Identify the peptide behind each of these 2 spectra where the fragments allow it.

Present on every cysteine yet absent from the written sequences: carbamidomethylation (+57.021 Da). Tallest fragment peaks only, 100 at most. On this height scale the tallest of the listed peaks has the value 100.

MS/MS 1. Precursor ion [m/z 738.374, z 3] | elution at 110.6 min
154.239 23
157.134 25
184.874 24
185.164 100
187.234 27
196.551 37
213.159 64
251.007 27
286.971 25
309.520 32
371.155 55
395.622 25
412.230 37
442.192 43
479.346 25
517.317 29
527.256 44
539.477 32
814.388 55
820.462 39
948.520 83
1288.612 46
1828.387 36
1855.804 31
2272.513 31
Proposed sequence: VIISAPSADAPMFVMGVN(+0.98)HQK 0.90
Modifications: deamidation on N18; Measured neutral mass: 2212.100 Da; Residues the ladder does not order: V1-I2, I3-A10, P11-V14, M15-V17, H19-K21
Explained peaks: y3 412.23, y4 527.26, y7 814.39, y11 1288.61, b2 213.16, a2 185.16, internal PSAD 371.16, internal PSADA 442.19

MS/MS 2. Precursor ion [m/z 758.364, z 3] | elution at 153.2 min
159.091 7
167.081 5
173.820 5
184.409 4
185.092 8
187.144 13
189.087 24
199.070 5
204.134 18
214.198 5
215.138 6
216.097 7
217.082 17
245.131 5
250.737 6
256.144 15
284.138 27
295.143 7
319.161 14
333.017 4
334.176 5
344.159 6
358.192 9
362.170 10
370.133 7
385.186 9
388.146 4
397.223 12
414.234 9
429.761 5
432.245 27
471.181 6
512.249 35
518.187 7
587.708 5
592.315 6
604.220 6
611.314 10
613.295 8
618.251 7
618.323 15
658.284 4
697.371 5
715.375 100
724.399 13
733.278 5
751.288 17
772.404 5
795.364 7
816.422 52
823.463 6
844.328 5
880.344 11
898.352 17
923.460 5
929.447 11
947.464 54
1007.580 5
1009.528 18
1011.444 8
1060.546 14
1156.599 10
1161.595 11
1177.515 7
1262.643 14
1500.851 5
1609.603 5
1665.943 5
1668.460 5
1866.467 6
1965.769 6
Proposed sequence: DTN(+0.98)GSQFFITTIMTPWLDGK 0.55; or DTNGSQ(+0.98)FFITTIMTPWLDGK 0.45
These differ only in where the modification sits.
Measured neutral mass: 2272.070 Da
Explained peaks, taking the likeliest candidate: y2 204.13, y3 319.16, y4 432.25, y5 618.32, y6 715.38, y6++ 358.19, y7 816.42, y8 947.46, y9 1060.55, y10 1161.60, y11 1262.64, b2 217.08, b6 604.22, b7 751.29, b8 898.35, b9 1011.44, y4-H2O 414.23, y6-H2O 697.37, y8-H2O 929.45, b2-H2O 199.07, b7-H2O 733.28, b8-H2O 880.34, a2 189.09, internal IT-CO 187.14, internal IT 215.14, internal SQ 216.10, internal IM 245.13, internal PW-CO 256.14, internal PW 284.14, internal FF 295.14, internal TPW 385.19, internal N(+0.98)GSQ 388.15, internal PWL 397.22, internal PWLD 512.25, imm. W 159.09

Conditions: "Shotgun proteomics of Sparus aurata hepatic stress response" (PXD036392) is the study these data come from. The sample derives from Sparus aurata. Proteins were cut into peptides with trypsin. Note that the instrument was Q Exactive.